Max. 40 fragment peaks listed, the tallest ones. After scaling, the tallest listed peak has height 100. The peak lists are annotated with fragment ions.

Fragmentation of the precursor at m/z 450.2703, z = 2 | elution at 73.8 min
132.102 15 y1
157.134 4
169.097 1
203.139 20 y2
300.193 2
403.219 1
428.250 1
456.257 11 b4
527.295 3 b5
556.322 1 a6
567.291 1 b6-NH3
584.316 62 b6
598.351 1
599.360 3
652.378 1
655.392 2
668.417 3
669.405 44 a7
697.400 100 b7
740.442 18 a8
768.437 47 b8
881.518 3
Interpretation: RALDAGLAL, probability 80%; alternatively ARDLQLAL, probability 15%
Different peptides fit this precursor.
Observed mass: 898.526 Da

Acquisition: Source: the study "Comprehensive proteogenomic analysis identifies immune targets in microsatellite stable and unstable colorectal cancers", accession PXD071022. Sample source (organism): Homo sapiens. Sample conditions: material: primary tumor tissue (colon); clinical group: colorectal adenocarcinoma; extract: HLA class I peptides (W6/32 immunoprecipitation). Which protease was used? None; the peptides were measured undigested. Spectrometer: Orbitrap Ascend.